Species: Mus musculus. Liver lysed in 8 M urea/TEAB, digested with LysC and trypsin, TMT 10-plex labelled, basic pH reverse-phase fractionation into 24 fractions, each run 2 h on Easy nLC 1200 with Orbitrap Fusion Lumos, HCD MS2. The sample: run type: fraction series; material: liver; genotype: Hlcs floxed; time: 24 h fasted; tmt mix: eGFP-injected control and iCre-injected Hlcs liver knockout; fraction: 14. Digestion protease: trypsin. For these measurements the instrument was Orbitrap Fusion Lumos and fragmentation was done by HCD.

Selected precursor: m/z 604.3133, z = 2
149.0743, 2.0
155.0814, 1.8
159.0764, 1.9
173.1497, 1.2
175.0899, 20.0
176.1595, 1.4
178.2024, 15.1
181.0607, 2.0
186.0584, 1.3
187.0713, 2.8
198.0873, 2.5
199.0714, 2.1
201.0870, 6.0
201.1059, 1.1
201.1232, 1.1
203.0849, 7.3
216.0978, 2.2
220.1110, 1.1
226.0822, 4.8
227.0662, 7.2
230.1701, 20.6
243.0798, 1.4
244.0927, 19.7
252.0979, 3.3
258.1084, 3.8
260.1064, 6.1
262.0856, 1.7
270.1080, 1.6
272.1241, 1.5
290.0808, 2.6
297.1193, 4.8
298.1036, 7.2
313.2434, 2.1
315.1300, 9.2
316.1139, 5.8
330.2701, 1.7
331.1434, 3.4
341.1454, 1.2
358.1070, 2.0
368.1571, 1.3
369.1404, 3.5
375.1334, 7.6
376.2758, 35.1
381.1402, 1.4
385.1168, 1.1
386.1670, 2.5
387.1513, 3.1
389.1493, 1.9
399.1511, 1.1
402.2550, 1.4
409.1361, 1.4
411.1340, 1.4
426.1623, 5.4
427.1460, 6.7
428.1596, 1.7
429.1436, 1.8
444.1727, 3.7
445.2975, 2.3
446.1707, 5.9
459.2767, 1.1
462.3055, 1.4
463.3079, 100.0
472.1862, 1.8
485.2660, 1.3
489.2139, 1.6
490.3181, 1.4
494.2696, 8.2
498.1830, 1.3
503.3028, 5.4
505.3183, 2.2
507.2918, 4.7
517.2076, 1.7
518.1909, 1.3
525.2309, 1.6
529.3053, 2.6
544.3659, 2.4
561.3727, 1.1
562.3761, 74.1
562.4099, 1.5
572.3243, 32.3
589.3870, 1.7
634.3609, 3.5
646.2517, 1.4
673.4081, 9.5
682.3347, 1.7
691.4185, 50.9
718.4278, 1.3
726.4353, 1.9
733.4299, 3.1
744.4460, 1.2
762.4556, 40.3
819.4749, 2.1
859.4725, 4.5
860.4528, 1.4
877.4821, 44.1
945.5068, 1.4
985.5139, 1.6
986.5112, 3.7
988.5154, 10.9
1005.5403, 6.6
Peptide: AMQDAEVSK[+229.1629], confident, 99%
Modified residues: a TMT 6/10/11-plex tag on K9 | Formula: C47[13C]4H87N12[15N]O18S | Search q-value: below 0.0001 | Organism: Mus musculus | Observed mass: 1206.612 Da
Ion assignments: 159.0764 -> internal-DA-CO, 175.0899 -> a_2, 187.0713 -> internal-DA, 201.0870 -> internal-AE, 203.0849 -> b_2, 216.0978 -> internal-QD-CO, 230.1701 -> intact tag, 244.0927 -> internal-QD, 260.1064 -> internal-MQ, 298.1036 -> internal-DAE-H2O, 315.1300 -> internal-QDA, 316.1139 -> internal-DAE, 331.1434 -> b_3, 375.1334 -> internal-MQD, 376.2758 -> y_1, 428.1596 -> b_4-H2O, 429.1436 -> b_4-NH3, 444.1727 -> internal-QDAE, 445.2975 -> y_2-H2O, 446.1707 -> b_4, 463.3079 -> y_2, 489.2139 -> a_5, 494.2696 -> y_7-H2O^2+, 517.2076 -> b_5, 544.3659 -> y_3-H2O, 562.3761 -> y_3, 646.2517 -> b_6, 673.4081 -> y_4-H2O, 691.4185 -> y_4, 744.4460 -> y_5-H2O, 762.4556 -> y_5, 859.4725 -> y_6-H2O, 860.4528 -> y_6-NH3, 877.4821 -> y_6, 988.5154 -> y_7-NH3, 1005.5403 -> y_7